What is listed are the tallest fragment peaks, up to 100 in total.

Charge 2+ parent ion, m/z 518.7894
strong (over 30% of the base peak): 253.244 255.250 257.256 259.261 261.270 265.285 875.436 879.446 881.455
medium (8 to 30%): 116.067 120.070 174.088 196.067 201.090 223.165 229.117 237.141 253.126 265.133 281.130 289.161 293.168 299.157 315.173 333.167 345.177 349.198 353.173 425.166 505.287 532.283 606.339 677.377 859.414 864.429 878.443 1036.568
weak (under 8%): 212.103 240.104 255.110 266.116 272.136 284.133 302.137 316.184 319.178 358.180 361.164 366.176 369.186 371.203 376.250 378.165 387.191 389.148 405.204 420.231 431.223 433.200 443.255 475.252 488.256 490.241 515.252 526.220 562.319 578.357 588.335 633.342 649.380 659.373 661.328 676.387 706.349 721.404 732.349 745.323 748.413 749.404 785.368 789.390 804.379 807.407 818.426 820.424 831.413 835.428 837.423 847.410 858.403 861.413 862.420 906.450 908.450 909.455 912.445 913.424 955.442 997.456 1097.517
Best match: [TMTpro]-AETAANR (strong, 90%)
Molecular formula: C36[13C]7H74N12[15N]2O15; Calculated mass: 1035.5634 Da; Precursor mass error: +0.9 ppm; Share of listed intensity explained: 9%; Bonds covered: 5 of 6
Ion assignments: 272.136 is y2-NH3 | 289.161 is y2 | 376.250 is b1 | 505.287 is b2 | 515.252 is y5-NH3 | 532.283 is y5 | 588.335 is b3-H2O | 606.339 is b3 | 649.380 is a4 | 661.328 is y6 | 677.377 is b4 | 748.413 is b5 | 1036.568 is precursor

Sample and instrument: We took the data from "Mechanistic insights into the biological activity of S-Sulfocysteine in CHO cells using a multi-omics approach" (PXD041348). The sample was obtained from Cricetulus griseus. The sample: run type: fraction series; strain: CHO-K1 GS; material: cells; extract: tryptic peptides, high pH reversed-phase fraction; fraction: fraction 1. Protease for the digest: trypsin. For these measurements the instrument was timsTOF Pro.